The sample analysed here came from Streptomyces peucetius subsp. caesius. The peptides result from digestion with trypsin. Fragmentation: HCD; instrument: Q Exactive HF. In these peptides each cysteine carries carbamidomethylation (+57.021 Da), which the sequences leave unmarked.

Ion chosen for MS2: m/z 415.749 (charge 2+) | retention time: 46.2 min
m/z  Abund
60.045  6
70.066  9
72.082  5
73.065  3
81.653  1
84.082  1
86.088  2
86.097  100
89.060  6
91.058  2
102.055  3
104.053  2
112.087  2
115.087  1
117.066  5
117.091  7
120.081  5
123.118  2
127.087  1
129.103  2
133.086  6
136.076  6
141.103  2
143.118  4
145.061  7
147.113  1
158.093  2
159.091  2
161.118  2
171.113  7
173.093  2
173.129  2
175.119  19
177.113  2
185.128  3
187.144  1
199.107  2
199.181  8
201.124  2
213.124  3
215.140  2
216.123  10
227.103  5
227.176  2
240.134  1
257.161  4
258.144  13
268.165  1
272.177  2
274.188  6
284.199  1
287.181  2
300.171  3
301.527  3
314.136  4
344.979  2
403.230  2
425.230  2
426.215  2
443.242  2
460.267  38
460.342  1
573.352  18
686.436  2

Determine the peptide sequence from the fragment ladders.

In neutral form, the 2+ precursor at m/z 415.749 has a mass of 829.483 Da.

y series read C-terminus first; origin at water plus a proton (19.018):
y1 175.119: +156.101 = R
y2 274.188: +99.069 = V
y3 460.267: +186.079 = W
y4 573.352: +113.085 = L/I
y5 686.436: +113.084 = L/I
MH+ - last y ion: 144.05 = possibly G + S

b fragments, read from the N-terminus, starting with one proton (1.007):
b2 145.061: +144.054 = possibly G + S
b3 258.144: +113.083 = L/I

These singly charged ions give only part of the sequence: [gap 144.054]LLWVR. Read L as L or I.

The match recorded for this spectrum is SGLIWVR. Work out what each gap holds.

144.054: SG, 144.053 by calculation
The peptide's calculated mass is 829.481 Da.

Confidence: 99%
Fragment annotation: a1 = 60.05; immonium V = 72.08; immonium L/I = 86.10; immonium R-NH3 = 112.09; a2 = 117.07; internal-GL-CO = 143.12; b2 = 145.06; y1-NH3 = 158.09; immonium W = 159.09; internal-GL = 171.11; y1 = 175.12; internal-LI-CO = 199.18; internal-LI = 227.18; b3-H2O = 240.13; y2-NH3 = 257.16; b3 = 258.14; internal-IW-CO = 272.18; y2 = 274.19; internal-GLI = 284.20; y4^2 = 287.18; internal-IW = 300.17; y3-NH3 = 443.24; y3 = 460.27; y4 = 573.35; y5 = 686.44